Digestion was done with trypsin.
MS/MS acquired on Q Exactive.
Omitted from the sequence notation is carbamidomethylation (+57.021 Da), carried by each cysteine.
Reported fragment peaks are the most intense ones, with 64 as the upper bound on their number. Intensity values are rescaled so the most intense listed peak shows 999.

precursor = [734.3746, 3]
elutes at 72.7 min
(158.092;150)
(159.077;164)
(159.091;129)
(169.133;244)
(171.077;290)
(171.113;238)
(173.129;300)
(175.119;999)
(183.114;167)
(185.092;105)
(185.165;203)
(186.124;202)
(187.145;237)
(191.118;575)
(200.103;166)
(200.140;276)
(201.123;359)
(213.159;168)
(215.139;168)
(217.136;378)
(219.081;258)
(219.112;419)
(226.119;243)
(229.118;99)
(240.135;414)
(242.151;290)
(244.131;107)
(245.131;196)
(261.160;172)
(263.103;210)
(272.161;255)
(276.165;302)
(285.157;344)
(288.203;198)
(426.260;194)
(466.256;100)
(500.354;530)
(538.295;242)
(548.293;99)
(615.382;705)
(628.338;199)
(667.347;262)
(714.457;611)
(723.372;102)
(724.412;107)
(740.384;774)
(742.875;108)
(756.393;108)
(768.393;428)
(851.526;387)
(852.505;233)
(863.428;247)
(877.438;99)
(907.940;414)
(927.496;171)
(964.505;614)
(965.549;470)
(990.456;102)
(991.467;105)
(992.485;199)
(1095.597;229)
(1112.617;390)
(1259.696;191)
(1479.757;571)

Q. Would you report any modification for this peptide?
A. The answer is no.

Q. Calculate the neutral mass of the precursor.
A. The neutral mass is 2200.102 Da, from (m/z − 1.00728) × 3.

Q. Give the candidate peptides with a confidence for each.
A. FAEKDTSYFFNHVDLVIR
Chance of being right: 99%

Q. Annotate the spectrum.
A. 158.092 = y1-NH3+, 175.119 = y1+, 191.118 = a2+, 219.112 = b2+, 288.203 = y2+, 426.260 = y7++, 500.354 = y4+, 548.293 = y9-NH3++, 615.382 = y5+, 714.457 = y6+, 851.526 = y7+, 863.428 = y14++, 907.940 = b15++, 927.496 = y15++, 965.549 = y8+, 1095.597 = y9-NH3+, 1112.617 = y9+, 1259.696 = y10+

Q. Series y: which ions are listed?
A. y1, y2, y4, y5, y6, y7, y8, y9, y10, y14 and y15.